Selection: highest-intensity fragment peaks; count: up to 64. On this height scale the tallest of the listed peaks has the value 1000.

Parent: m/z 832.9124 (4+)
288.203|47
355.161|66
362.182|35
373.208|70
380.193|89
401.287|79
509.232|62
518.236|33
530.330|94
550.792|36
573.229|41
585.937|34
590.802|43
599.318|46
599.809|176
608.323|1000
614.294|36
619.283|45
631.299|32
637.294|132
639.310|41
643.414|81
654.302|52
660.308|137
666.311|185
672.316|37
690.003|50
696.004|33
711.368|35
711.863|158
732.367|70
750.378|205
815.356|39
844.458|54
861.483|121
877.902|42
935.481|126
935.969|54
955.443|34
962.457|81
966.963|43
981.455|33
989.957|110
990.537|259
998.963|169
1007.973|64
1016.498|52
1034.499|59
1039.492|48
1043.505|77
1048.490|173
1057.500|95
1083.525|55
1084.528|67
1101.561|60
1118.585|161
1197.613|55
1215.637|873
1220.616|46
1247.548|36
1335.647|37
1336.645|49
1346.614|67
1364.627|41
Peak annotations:
- y2 +IR, 288.203
- y3 +I, 401.287
- y4 +E, 530.330
- y5 +L, 643.414
- y6 +W[Dioxidation], 861.483
- y8 +QE, 1118.585
- y9 +P, 1215.637
- y9²⁺, 608.323
- b3 +EIH, 380.193
- b4 +E, 509.232
- b5 +Q, 637.294
- b6 +I, 750.378
- b8 +PD, 962.457
- b16³⁺, 614.294
- b18²⁺ +SS, 1007.973
- b18³⁺, 672.316
- b19²⁺ +V, 1057.500
- y6-NH3, 844.458
- y8-NH3, 1101.561
- y8-H2O²⁺, 550.792
- y9-H2O²⁺, 599.318
- y9-NH3²⁺, 599.809
- b3-H2O, 362.182
- b5-H2O, 619.283
- b6-H2O, 732.367
- b17-H2O²⁺, 955.443
- b18-H2O²⁺, 998.963
- b19-H2O²⁺, 1048.490
- internal-PQE, 355.161
- internal-PQEW[Dioxidation], 573.229
- internal-PQEW[Dioxidation]LE, 815.356
Proposed peptide: EIHEQIPDTHLVM[Oxidation]HGSSSVPQEW[Dioxidation]LEIIR
Confidence in the match: probable
Mods: oxidation on M13 and dioxidation on W23; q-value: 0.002; Precursor neutral mass: 3327.620 Da; Order not fixed by the main ion series: E1-H3, P7-D8, T9-S16, Q21-E22, I27-R28

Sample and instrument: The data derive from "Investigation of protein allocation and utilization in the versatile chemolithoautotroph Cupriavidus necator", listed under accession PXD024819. Source organism: Cupriavidus necator H16. Conditions of this sample: strain: H16 (DSM 428); genome: GCA_000009285.2; material: whole cells; setting: chemostat steady state; medium: minimal medium, ammonium limitation (fructose carbon source); dilution rate: 0.20 per hour. Enzyme used for proteolysis: trypsin. Instrument: Q Exactive HF, HCD.